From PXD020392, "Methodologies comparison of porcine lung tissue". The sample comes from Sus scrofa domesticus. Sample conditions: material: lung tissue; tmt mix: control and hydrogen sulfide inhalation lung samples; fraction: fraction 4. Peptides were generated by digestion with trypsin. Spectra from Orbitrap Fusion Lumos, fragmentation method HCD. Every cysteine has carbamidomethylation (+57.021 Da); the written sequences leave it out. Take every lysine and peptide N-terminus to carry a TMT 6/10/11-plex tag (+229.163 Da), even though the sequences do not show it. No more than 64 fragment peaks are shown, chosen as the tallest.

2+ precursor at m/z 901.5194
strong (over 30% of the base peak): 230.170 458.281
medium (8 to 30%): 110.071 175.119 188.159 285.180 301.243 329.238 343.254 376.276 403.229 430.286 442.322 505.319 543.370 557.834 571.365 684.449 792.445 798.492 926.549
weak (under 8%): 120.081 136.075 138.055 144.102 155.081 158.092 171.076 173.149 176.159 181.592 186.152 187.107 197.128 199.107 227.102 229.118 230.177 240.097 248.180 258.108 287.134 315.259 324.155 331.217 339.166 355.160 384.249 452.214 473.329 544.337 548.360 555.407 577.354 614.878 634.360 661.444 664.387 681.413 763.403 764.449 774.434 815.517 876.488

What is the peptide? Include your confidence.
VELLNQLEEEK (prob. 99%)

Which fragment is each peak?
cleaved tag	230.170
b2	458.281
y1	376.276
b3	571.365
a1	301.243
b4	684.449
b1	329.238
a2	430.286
b6	926.549
b5	798.492
a3	543.370
y2	505.319
y3	634.360
y5	876.488
y4	763.403

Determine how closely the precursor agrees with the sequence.
The m/z calculates to 901.5192, so the error is +0.2 ppm.